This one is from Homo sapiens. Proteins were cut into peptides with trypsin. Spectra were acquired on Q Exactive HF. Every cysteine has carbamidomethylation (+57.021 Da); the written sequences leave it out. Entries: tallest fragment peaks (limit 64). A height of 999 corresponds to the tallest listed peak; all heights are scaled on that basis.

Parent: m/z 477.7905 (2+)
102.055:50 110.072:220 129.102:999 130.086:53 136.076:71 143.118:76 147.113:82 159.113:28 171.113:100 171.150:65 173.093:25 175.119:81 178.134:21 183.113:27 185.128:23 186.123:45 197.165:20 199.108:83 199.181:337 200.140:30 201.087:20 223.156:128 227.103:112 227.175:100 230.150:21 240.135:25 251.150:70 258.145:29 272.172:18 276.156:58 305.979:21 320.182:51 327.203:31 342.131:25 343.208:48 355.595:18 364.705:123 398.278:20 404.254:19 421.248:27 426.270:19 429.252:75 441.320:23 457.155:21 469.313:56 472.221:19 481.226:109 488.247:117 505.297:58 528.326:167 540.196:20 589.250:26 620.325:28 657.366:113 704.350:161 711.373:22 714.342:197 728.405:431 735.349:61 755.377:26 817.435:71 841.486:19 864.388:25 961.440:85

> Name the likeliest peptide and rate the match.
LIAEGKAPR
Certainty: confident

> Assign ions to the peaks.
{"102.055": "imm E", "175.119": "y1", "199.181": "a2", "227.175": "b2", "272.172": "y2", "320.182": "y6-H2O^2", "343.208": "y3", "364.705": "y7^2", "421.248": "y8^2", "528.326": "y5", "657.366": "y6", "711.373": "y7-NH3", "728.405": "y7", "841.486": "y8"}

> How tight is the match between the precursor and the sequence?
A theoretical m/z of 477.7902 puts the error at +0.7 ppm.

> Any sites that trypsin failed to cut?
Cleavage did not occur after K6; the total is 1.